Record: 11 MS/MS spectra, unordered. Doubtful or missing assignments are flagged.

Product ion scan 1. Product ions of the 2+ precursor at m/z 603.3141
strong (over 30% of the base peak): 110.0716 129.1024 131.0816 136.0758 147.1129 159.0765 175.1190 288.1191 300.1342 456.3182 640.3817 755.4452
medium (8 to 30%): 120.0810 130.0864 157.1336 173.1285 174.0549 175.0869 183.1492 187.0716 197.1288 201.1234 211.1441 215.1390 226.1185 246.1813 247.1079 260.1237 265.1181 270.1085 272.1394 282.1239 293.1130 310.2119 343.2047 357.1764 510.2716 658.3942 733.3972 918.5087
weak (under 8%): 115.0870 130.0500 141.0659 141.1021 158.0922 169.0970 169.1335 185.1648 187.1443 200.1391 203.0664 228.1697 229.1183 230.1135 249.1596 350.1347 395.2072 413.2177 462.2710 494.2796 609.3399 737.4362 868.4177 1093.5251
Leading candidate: TGEYPW(ox)PIVK [likely, 75%]
Ions assigned: 129.1024 [y1-H2O]; 130.0864 [y1-NH3]; 131.0816 [a2]; 136.0758 [immonium Y]; 141.0659 [b2-H2O]; 147.1129 [y1]; 159.0765 [b2]; 183.1492 [internal PI-CO]; 187.0716 [internal GE]; 211.1441 [internal PI]; 228.1697 [y2-H2O]; 246.1813 [y2]; 260.1237 [a3]; 265.1181 [internal EY-CO]; 270.1085 [b3-H2O]; 272.1394 [internal PW(ox)-CO]; 288.1191 [b3]; 293.1130 [internal EY]; 300.1342 [internal PW(ox)]; 310.2119 [internal PIV]; 350.1347 [internal GEY]; 413.2177 [internal W(ox)PI]; 456.3182 [y4]; 510.2716 [internal PW(ox)PI]; 609.3399 [internal PW(ox)PIV]; 658.3942 [y5]; 755.4452 [y6]; 918.5087 [y7]

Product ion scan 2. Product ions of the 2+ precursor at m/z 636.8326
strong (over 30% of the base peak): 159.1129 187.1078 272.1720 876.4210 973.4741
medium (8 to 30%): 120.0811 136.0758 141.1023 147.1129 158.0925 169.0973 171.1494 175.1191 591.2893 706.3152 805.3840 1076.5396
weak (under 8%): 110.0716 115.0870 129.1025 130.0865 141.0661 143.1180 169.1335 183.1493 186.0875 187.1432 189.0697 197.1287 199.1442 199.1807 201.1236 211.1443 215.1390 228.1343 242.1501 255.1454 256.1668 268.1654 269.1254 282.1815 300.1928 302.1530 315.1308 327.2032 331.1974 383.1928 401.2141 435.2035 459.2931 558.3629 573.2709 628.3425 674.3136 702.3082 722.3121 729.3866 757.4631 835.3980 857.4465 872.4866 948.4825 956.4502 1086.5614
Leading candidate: SVLPAVDW(kyn)EPR [very likely, 90%]
Modified residues: oxidation to kynurenine on W8
Theoretical neutral mass: 1271.6510 Da
Precursor mass error: -0.3 ppm
Cleavages seen: 9 of 10
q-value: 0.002
Ions assigned: 158.0925 [y1-NH3]; 159.1129 [a2]; 169.0973 [b2-H2O]; 175.1191 [y1]; 183.1493 [internal LP-CO]; 187.1078 [b2]; 211.1443 [internal LP]; 255.1454 [y2-NH3]; 268.1654 [internal PAV]; 272.1720 [y2]; 282.1815 [b3-H2O]; 300.1928 [b3]; 383.1928 [internal PAVD]; 401.2141 [y3]; 573.2709 [internal PAVDW(kyn)]; 591.2893 [y4]; 702.3082 [internal PAVDW(kyn)E]; 706.3152 [y5]; 805.3840 [y6]; 876.4210 [y7]; 956.4502 [y8-NH3]; 973.4741 [y8]; 1086.5614 [y9]

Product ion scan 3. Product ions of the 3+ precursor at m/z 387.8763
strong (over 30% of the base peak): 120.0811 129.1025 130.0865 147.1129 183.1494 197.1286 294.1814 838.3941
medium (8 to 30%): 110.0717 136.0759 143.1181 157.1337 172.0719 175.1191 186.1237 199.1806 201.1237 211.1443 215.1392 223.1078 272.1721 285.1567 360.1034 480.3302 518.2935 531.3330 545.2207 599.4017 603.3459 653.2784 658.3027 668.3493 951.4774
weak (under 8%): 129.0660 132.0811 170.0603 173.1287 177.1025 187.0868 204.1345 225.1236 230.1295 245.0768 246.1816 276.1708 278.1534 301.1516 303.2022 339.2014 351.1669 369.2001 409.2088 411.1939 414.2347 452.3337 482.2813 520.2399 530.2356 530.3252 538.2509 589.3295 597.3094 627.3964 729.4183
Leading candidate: PLLGKDEDFK [near certain, 99%]
Modified residues: none
Theoretical neutral mass: 1160.6077 Da
Precursor mass error: -0.6 ppm
Cleavages seen: 7 of 9
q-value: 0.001
Ions assigned: 120.0811 [immonium F]; 129.1025 [y1-H2O]; 130.0865 [y1-NH3]; 147.1129 [y1]; 183.1494 [a2]; 211.1443 [b2]; 276.1708 [y2-H2O]; 294.1814 [y2]; 301.1516 [internal GKD]; 360.1034 [internal DED]; 409.2088 [y3]; 414.2347 [internal LGKD]; 520.2399 [y4-H2O]; 538.2509 [y4]; 653.2784 [y5]; 838.3941 [y7]; 951.4774 [y8]

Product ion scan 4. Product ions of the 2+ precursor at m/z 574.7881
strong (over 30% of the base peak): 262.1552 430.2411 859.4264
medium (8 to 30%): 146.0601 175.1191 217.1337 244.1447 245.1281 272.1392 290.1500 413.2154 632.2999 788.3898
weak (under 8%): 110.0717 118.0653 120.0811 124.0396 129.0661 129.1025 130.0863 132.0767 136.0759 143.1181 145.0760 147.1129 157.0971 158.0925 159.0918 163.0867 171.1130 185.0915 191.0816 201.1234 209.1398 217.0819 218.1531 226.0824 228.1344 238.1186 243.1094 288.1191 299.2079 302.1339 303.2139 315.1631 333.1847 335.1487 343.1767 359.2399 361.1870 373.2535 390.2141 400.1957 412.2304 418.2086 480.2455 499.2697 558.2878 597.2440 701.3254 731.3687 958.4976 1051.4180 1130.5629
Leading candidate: W(kyn)VAGVSDPSAR [very likely, 90%]
Modified residues: oxidation to kynurenine on W1
Theoretical neutral mass: 1147.5622 Da
Precursor mass error: -0.5 ppm
Cleavages seen: 8 of 10
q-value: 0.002
Ions assigned: 129.0661 [internal AG]; 129.1025 [internal GV-CO]; 143.1181 [internal VA-CO]; 157.0971 [internal GV]; 158.0925 [y1-NH3]; 159.0918 [immonium W]; 163.0867 [a1]; 171.1130 [internal VA]; 175.1191 [y1]; 185.0915 [internal PS]; 228.1344 [internal VAG]; 262.1552 [a2]; 272.1392 [b2-H2O]; 290.1500 [b2]; 302.1339 [internal VSD]; 333.1847 [y3]; 343.1767 [b3-H2O]; 361.1870 [b3]; 390.2141 [a4]; 400.1957 [b4-H2O]; 412.2304 [y4-H2O]; 413.2154 [y4-NH3]; 418.2086 [b4]; 430.2411 [y4]; 499.2697 [b5-H2O]; 632.2999 [y6]; 701.3254 [b7-H2O]; 731.3687 [y7]; 788.3898 [y8]; 859.4264 [y9]; 958.4976 [y10]

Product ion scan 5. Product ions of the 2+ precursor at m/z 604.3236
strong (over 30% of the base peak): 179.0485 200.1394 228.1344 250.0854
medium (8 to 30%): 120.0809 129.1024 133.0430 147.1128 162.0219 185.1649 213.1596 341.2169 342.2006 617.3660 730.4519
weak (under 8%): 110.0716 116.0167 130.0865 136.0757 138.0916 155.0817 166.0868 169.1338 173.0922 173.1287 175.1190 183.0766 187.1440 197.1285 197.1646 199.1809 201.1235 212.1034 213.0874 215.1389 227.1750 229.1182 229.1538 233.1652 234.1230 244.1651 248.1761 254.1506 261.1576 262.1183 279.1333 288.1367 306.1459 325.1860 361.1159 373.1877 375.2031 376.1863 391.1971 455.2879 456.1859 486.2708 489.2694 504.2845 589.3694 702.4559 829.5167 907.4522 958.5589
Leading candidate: KFDLLLVEAC(cam) [very likely, 95%]
Modified residues: carbamidomethylation on C10
Theoretical neutral mass: 1206.6318 Da
Precursor mass error: +0.7 ppm
Cleavages seen: 7 of 9
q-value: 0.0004
Ions assigned: 120.0809 [immonium F]; 133.0430 [immonium C(cam)]; 179.0485 [y1]; 248.1761 [a2]; 250.0854 [y2]; 342.2006 [internal DLL]; 361.1159 [y3-H2O]; 373.1877 [b3-H2O]; 376.1863 [internal FDL]; 391.1971 [b3]; 455.2879 [internal DLLL]; 486.2708 [b4-H2O]; 489.2694 [internal FDLL]; 504.2845 [b4]; 589.3694 [a5]; 617.3660 [b5]; 702.4559 [a6]; 730.4519 [b6]; 829.5167 [b7]; 958.5589 [b8]

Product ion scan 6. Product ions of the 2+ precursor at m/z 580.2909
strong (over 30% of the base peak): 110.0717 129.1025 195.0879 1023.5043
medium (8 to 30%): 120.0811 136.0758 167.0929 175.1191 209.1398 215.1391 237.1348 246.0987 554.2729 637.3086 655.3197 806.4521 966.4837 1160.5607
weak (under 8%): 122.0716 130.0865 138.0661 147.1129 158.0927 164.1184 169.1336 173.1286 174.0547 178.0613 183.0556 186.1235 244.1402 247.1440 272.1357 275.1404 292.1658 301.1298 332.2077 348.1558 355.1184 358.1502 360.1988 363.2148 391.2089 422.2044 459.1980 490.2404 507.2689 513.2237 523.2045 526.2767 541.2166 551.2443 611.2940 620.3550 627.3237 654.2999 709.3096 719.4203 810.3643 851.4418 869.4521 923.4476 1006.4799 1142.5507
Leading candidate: HVLTSAEGW(diox)K [likely, 75%]
Ions assigned: 110.0717 [immonium H]; 129.1025 [y1-H2O]; 130.0865 [y1-NH3]; 147.1129 [y1]; 209.1398 [a2]; 237.1348 [b2]; 332.2077 [b3-H2O]; 348.1558 [y2-NH3]; 422.2044 [y3]; 551.2443 [y4]; 709.3096 [y6]; 810.3643 [y7]; 923.4476 [y8]

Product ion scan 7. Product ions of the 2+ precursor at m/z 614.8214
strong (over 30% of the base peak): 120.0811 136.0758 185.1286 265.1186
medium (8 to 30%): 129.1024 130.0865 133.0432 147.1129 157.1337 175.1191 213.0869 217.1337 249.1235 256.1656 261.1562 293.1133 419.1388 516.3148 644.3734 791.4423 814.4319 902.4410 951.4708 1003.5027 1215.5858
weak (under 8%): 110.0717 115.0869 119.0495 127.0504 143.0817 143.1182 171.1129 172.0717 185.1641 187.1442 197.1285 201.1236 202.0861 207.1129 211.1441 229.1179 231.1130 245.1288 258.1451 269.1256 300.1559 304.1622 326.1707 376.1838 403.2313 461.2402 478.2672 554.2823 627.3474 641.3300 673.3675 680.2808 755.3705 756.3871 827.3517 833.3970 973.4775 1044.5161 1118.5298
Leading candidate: LAAAFNYW(diox)LK [very likely, 90%]
Modified residues: dioxidation on W8
Theoretical neutral mass: 1227.6288 Da
Precursor mass error: -0.5 ppm
Cleavages seen: 7 of 9
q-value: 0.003
Ions assigned: 120.0811 [immonium F]; 129.1024 [y1-H2O]; 130.0865 [y1-NH3]; 136.0758 [immonium Y]; 147.1129 [y1]; 157.1337 [a2]; 185.1286 [b2]; 256.1656 [b3]; 461.2402 [y3-NH3]; 478.2672 [y3]; 641.3300 [y4]; 755.3705 [y5]; 902.4410 [y6]; 973.4775 [y7]; 1044.5161 [y8]

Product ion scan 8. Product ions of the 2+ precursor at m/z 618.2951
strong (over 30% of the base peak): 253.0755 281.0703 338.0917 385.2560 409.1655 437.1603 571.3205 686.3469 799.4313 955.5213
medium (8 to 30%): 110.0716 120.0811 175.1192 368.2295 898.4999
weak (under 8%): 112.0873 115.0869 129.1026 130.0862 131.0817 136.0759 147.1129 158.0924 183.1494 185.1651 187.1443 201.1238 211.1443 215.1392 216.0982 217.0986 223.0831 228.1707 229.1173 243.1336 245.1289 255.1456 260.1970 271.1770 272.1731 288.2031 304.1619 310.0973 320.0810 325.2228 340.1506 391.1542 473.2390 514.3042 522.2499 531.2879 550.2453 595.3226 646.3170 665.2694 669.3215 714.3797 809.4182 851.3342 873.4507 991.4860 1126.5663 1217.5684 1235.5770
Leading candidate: C(pyrocam)HGVIDGEPLR [likely, 75%]
Ions assigned: 110.0716 [immonium H]; 112.0873 [immonium R-NH3]; 158.0924 [y1-NH3]; 175.1192 [y1]; 183.1494 [internal PL-CO]; 201.1238 [internal ID-CO]; 211.1443 [internal PL]; 229.1173 [internal ID]; 253.0755 [a2]; 271.1770 [y2-NH3]; 281.0703 [b2]; 288.2031 [y2]; 310.0973 [a3]; 320.0810 [b3-H2O]; 338.0917 [b3]; 368.2295 [y3-NH3]; 385.2560 [y3]; 409.1655 [a4]; 437.1603 [b4]; 514.3042 [y4]; 522.2499 [a5]; 550.2453 [b5]; 571.3205 [y5]; 665.2694 [b6]; 669.3215 [y6-NH3]; 686.3469 [y6]; 799.4313 [y7]; 851.3342 [b8]; 898.4999 [y8]; 955.5213 [y9]; 1235.5770 [precursor]

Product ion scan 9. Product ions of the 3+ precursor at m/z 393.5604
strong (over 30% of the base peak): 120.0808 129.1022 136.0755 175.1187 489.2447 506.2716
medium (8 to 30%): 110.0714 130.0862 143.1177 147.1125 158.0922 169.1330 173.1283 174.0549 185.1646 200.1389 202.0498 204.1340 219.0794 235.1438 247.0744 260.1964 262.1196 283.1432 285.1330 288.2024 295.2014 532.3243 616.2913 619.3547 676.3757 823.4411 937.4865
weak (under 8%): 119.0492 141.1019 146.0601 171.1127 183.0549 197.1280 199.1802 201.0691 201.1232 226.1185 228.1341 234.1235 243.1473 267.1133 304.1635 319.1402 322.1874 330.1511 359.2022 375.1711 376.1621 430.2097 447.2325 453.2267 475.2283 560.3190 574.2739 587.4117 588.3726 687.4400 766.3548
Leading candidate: IKNFGIW(diox)LR [very likely, 90%]
Modified residues: dioxidation on W7
Theoretical neutral mass: 1177.6608 Da
Precursor mass error: -1.2 ppm
Cleavages seen: 7 of 8
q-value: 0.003
Ions assigned: 120.0808 [immonium F]; 158.0922 [y1-NH3]; 175.1187 [y1]; 243.1473 [b4-H2O++]; 288.2024 [y2]; 319.1402 [internal NFG]; 447.2325 [internal KNFG]; 489.2447 [y3-NH3]; 506.2716 [y3]; 532.3243 [a5]; 560.3190 [b5]; 619.3547 [y4]; 676.3757 [y5]; 823.4411 [y6]; 937.4865 [y7]

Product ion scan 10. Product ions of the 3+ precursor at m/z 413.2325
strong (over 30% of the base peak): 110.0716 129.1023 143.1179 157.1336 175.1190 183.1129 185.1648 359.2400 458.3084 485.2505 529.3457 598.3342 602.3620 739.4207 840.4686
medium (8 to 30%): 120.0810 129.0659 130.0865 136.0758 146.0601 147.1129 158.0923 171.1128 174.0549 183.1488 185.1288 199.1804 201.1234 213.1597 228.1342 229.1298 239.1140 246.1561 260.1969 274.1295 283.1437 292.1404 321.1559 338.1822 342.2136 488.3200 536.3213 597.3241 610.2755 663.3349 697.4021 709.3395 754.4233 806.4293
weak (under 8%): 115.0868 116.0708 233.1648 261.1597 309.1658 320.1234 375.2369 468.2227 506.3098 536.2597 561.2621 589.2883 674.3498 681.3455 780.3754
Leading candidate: GPHW(kyn)AGVAVLAR [very likely, 85%]
Modified residues: oxidation to kynurenine on W4
Theoretical neutral mass: 1236.6727 Da
Precursor mass error: +2.4 ppm
Cleavages seen: 7 of 11
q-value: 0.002
Ions assigned: 110.0716 [immonium H]; 158.0923 [y1-NH3]; 175.1190 [y1]; 228.1342 [internal AGV]; 229.1298 [y2-NH3]; 246.1561 [y2]; 274.1295 [b3-H2O]; 292.1404 [b3]; 342.2136 [y3-NH3]; 359.2400 [y3]; 458.3084 [y4]; 529.3457 [y5]; 610.2755 [b6]; 681.3455 [a7]; 709.3395 [b7]; 780.3754 [b8]

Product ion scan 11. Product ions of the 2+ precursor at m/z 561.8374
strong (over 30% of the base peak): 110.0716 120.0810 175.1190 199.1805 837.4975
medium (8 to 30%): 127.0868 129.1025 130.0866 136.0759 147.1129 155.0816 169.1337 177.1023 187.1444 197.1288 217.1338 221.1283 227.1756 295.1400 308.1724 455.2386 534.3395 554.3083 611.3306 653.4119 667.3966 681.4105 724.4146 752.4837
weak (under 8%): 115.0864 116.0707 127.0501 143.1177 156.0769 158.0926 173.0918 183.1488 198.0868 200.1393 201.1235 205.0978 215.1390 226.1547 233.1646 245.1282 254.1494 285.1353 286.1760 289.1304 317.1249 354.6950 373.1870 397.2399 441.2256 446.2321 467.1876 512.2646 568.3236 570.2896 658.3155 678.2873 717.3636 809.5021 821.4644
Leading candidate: ILGLHFVGPVA [toss-up, 40%]
Ions assigned: 110.0716 [immonium H]; 120.0810 [immonium F]; 199.1805 [a2]; 227.1756 [b2]; 254.1494 [internal VGP]; 286.1760 [y3]; 308.1724 [internal GLH]; 441.2256 [internal HFVG]; 455.2386 [internal GLHF]; 534.3395 [b5]; 653.4119 [a6]; 681.4105 [b6]; 809.5021 [a8]; 837.4975 [b8]

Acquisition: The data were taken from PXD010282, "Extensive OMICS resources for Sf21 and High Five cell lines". The study's record names Spodoptera frugiperda and Trichoplusia ni. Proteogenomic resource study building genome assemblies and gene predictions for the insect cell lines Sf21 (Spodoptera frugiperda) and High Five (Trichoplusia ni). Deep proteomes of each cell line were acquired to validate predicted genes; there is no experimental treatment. Enzymatic digestion was performed using trypsin. Fragment m/z values are singly charged equivalents where a charge could be assigned, and as recorded otherwise.